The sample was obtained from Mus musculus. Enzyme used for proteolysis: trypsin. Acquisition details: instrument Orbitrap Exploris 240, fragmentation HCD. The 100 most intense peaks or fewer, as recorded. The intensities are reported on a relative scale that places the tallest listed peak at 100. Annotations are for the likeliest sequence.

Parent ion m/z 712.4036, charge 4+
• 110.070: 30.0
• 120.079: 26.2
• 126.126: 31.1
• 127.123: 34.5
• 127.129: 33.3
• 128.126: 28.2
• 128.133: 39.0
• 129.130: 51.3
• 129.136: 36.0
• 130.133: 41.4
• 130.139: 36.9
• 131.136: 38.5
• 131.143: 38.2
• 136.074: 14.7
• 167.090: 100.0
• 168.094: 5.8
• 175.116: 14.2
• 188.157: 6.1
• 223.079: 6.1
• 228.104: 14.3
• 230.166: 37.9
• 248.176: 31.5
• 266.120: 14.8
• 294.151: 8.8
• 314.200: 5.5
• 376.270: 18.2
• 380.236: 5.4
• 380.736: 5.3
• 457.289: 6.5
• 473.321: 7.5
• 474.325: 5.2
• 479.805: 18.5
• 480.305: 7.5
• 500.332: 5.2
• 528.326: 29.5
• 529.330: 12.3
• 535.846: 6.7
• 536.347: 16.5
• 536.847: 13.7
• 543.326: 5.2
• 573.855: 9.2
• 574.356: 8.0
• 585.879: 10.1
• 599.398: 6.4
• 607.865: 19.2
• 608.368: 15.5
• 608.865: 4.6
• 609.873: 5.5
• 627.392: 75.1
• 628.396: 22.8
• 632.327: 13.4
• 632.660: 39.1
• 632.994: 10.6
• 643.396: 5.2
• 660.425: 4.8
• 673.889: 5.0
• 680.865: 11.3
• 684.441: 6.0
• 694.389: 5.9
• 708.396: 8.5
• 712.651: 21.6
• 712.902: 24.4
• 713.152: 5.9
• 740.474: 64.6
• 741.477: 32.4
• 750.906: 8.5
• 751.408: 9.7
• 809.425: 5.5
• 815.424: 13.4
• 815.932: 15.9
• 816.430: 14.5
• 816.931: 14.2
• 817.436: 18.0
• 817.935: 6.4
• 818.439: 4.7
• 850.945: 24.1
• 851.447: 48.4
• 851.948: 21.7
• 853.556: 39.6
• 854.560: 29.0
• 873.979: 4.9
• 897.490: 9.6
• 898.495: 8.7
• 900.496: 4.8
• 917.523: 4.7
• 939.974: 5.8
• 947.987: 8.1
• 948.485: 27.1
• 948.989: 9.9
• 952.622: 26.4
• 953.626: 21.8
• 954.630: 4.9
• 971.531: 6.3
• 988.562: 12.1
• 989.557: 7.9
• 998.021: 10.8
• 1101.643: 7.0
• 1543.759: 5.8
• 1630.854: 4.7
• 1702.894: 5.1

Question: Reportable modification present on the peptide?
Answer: Yes, it bears a TMT 6/10/11-plex tag on the N-terminus, carbamidomethylation on H9 and a TMT 6/10/11-plex tag on K21.

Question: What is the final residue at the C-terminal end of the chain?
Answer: Arginine, i.e. R.

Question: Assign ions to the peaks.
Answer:
- 175.116: y1
- 660.425: y3
- 917.523: y5
- 988.562: y6
- 1101.643: y7
- 607.865: y8(2+)
- 750.906: y11(2+)
- 815.424: y12(2+)
- 850.945: y13(2+)
- 947.987: y14(2+)
- 632.327: y14(3+)
- 457.289: b3
- 528.326: b4
- 627.392: b5
- 740.474: b6
- 853.556: b7
- 952.622: b8
- 573.855: b9(2+)
- 673.889: b11(2+)
- 643.396: y3-17
- 900.496: y5-17
- 971.531: y6-17
- 500.332: a4
- 599.398: a5
- 110.070: immonium H
- 230.166: whole tag
- 126.126: reporter
- 127.123: reporter
- 127.129: reporter
- 128.126: reporter
- 128.133: reporter
- 129.130: reporter
- 129.136: reporter
- 130.133: reporter
- 130.139: reporter
- 131.136: reporter
- 131.143: reporter
- 529.330: b4 isotope
- 574.356: b9(2+) isotope
- 608.368: y8(2+) isotope
- 608.865: y8(2+) 2nd isotope
- 628.396: b5 isotope
- 741.477: b6 isotope
- 751.408: y11(2+) isotope
- 815.932: y12(2+) isotope
- 816.430: y12(2+) 2nd isotope
- 816.931: y12(2+) 3rd isotope
- 851.447: y13(2+) isotope
- 851.948: y13(2+) 2nd isotope
- 854.560: b7 isotope
- 953.626: b8 isotope
- 954.630: b8 2nd isotope
- 989.557: y6 isotope

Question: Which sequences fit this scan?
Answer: {"[+229.1629]-GLGAVILVH[+57.0215]AENGDLIAQEQK[+229.1629]R": "90%"}